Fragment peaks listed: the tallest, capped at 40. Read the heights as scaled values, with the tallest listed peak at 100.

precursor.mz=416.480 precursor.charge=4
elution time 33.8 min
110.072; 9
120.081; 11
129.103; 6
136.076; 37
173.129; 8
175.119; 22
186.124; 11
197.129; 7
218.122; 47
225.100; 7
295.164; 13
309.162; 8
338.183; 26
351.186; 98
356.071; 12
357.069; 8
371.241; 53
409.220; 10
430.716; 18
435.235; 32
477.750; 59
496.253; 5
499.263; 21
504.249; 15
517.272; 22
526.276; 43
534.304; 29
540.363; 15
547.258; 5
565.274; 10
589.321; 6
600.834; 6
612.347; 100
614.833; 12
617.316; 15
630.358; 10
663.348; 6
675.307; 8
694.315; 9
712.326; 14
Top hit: LNLRDPPREHPYR
Posterior probability: 0.98
Mods: none | Chemical formula: C73H115N25O20 | Calculated mass: 1661.8750 Da | Matched intensity: 64% | Bonds covered: 6 of 12 | Protein match: Glycerophosphodiester phosphodiesterase domain-containing protein 5 (GDPD5, Q8WTR4) | Organism: Homo sapiens | Residues whose order the peaks leave open: N2-D5, P7-H10
Fragment ions: immonium H at 110.072; immonium Y at 136.076; y1 at 175.119; y3^2 at 218.122; y2 at 338.183; y8^3 at 351.186; y3 at 435.235; y7^2 at 477.750; internal NLRD at 499.263; y12^3 at 517.272; y8^2 at 526.276; b5 at 612.347; b10^2 at 614.833; internal PPREH at 617.316

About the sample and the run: The sample is from Homo sapiens. Fragmentation was done with HCD.